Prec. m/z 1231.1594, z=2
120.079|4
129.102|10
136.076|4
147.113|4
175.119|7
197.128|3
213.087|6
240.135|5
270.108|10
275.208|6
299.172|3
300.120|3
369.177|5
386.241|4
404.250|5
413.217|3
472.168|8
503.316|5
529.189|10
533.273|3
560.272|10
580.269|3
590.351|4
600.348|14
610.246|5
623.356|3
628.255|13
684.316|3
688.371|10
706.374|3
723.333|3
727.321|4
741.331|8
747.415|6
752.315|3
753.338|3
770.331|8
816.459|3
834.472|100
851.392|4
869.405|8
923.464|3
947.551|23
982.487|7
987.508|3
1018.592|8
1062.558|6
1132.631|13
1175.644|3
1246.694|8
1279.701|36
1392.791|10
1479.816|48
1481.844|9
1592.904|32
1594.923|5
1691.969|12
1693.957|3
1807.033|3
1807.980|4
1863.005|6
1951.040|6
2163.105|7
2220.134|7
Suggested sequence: AAVGPDSGDVISIFNALPFSVEKK - 99%
Modifications: none
Formula: C112H177N27O35
Theoretical neutral mass: 2460.2900 Da
Matched intensity: 74%
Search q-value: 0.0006
Source protein: Uncharacterized protein (MELA_02082, A0A564ZLG0)
Location: 496-519
Species: Candidatus Methylomirabilis
Residues the ladder does not order: A1-V3, P5-D6, S7-D9, P18-F19
Ion assignments: y7 (834.472), y13 (1479.816), y11 (1279.701), y14 (1592.904), y8 (947.551), y10 (1132.631), y15 (1691.969), int(GPD) (270.108), int(PFSVE) (560.272), y12 (1392.791), y1-H2O (129.102), y12-NH3++ (688.371), int(PDSGD) (472.168), y9 (1018.592), b10 (869.405), b9 (770.331), b11 (982.487), y20 (2163.105), y21 (2220.134), y2 (275.208), int(PD) (213.087), y18 (1951.040), y3 (404.250), int(VGPD) (369.177), y4 (503.316), F immonium (120.079), y5 (590.351), b10-H2O (851.392), y3-H2O (386.241), y1 (147.113), int(PDS) (300.120), y7-H2O (816.459), b9-H2O (752.315), b7-H2O (580.269), b4 (299.172)

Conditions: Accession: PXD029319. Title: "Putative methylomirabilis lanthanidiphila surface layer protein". Sample: Candidatus Methylomirabilis lanthanidiphila. SDS-boiled, ultracentrifuged S-layer enrichment; urea denaturation, DTT/iodoacetamide, trypsin or chymotrypsin digestion, Oasis HLB desalting; nanoLC C18 gradient, Q Exactive Plus, Top10 DDA. Sample details: material: enriched S-layer patches from bioreactor enrichment culture; medium: nitrite mineral medium with methane; extract: S-layer enrichment (SDS boiling, ultracentrifugation). The proteins were cleaved with trypsin.